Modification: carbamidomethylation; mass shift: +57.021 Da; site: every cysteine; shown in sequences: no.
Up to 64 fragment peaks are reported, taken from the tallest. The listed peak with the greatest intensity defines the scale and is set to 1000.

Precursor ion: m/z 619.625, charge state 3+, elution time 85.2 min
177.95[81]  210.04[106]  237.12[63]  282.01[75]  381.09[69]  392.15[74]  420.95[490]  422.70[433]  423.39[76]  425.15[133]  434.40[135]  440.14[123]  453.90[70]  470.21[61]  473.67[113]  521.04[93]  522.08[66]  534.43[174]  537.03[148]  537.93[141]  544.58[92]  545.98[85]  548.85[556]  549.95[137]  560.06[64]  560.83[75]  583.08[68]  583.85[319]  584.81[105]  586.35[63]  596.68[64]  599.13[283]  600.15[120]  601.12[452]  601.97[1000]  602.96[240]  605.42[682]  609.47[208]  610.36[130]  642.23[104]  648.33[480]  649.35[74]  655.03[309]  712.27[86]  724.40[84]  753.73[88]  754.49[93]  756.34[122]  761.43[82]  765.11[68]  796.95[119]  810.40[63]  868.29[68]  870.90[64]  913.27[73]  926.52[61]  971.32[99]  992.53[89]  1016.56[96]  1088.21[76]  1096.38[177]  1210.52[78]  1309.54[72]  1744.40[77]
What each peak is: 605.42 = b_10^2+, 548.85 = b_9^2+, 648.33 = y_5, 655.03 = b_11^2+, 1096.38 = b_9, 434.40 = y_3 or b_7^2+, 796.95 = y_13^2+, 544.58 = y_9^2+, 712.27 = b_12^2+, 761.43 = y_6, 649.35 = y_5 isotope, 381.09 = y_6^2+, 868.29 = b_7, 237.12 = a_2
Sequences that fit:
- TYM(ox)PEMVEVLVDCVR (likely)
- TYMPEM(ox)VEVLVDCVR (unlikely)
Positional isomers that this scan does not fully resolve.

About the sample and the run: The proteins had been digested by trypsin. Fragmentation = CID. Expect fragment mass errors of up to 0.5 m/z.